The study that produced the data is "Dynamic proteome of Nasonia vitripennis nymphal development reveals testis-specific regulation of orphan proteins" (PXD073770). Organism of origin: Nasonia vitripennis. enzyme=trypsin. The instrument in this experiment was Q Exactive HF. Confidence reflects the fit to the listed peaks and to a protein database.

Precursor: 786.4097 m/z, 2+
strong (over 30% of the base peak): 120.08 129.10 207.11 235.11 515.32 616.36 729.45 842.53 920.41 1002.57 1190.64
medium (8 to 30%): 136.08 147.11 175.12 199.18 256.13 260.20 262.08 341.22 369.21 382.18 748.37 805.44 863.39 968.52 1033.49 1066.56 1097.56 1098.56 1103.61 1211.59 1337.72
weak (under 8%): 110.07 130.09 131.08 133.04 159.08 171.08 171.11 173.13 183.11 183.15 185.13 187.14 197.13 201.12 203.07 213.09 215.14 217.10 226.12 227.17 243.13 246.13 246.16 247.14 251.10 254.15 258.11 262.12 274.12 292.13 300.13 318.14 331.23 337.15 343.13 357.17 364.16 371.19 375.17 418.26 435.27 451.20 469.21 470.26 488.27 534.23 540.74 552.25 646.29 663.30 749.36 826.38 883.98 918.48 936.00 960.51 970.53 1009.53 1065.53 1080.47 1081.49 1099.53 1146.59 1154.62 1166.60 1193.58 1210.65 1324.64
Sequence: SFFSTC[Carbamidomethyl]ILTPSAIK
Estimated probability: 0.99
Modified residues: carbamidomethylation on C6 | Formula: C72H114N16O21S | Calculated mass: 1570.8065 Da | Explained intensity: 62% | Cleavages seen: 12 of 13 | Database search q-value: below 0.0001 | Order taken from the database: S1-F2
Identified fragments:
120.08  imm(F)
129.10  y1-H2O
130.09  y1-NH3
131.08  int SA-CO
133.04  imm(C(cam))
147.11  y1
159.08  int SA
185.13  int AI
187.14  int LT-CO
197.13  int LT-H2O
199.18  int IL-CO
207.11  a2
215.14  int LT
217.10  b2-H2O
227.17  int IL
235.11  b2
246.13  int C[Carbamidomethyl]I-CO
256.13  int PSA
260.20  y2
262.08  int TC[Carbamidomethyl]
274.12  int C[Carbamidomethyl]I
331.23  y3
364.16  b3-H2O
369.21  int PSAI
375.17  int TC[Carbamidomethyl]I
382.18  b3
418.26  y4
451.20  b4-H2O
469.21  b4
515.32  y5
552.25  b5-H2O
616.36  y6
729.45  y7
842.53  y8
1002.57  y9
1103.61  y10
1190.64  y11
1337.72  y12